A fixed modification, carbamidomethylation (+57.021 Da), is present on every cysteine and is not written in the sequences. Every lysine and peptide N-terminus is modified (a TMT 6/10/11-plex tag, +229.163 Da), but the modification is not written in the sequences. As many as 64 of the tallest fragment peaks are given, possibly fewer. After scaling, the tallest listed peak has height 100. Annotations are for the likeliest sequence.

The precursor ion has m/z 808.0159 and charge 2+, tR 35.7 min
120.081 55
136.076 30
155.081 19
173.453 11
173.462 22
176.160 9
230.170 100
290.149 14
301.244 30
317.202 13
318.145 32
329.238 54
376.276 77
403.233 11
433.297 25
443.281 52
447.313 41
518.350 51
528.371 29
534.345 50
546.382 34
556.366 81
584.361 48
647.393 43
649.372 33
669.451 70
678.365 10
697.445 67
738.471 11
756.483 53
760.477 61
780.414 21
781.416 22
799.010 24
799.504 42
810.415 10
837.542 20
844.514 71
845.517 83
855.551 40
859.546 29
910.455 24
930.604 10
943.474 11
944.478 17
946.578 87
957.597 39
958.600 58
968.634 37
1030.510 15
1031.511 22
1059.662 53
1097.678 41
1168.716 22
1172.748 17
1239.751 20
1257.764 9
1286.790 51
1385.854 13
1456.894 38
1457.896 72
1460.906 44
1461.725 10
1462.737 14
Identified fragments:
376.276 → y1
447.313 → y2
518.350 → y3
647.393 → y4
760.477 → y5
859.546 → y6
946.578 → y7
1059.662 → y8
1172.748 → y9
1286.790 → y10
329.238 → b1
443.281 → b2
556.366 → b3
669.451 → b4
756.483 → b5
855.551 → b6
968.634 → b7
1097.678 → b8
1168.716 → b9
1239.751 → b10
738.471 → b5-H2O
837.542 → b6-H2O
301.244 → a1
528.371 → a3
799.010 → precursor-H2O 2+
799.504 → precursor-NH3 2+
230.170 → whole tag
Candidate: VNLLSVLEAAK
Confidence: very high
Alternative assignments: none in contention
PTMs: only the fixed ones; Theoretical neutral mass: 1614.0122 Da; Mass error: +3.1 ppm; Intensity explained: 53%; Bond coverage: 10 of 10; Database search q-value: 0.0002; Species: Homo sapiens; Neutral mass: 1614.017 Da

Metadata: Sampled organism(s): Homo sapiens. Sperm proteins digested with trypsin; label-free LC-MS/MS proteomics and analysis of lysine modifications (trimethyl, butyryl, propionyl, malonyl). Conditions of this sample: material: sperm from semen; clinical group: normal. The digesting enzyme was trypsin. Note that the data were acquired on Orbitrap Fusion with HCD fragmentation.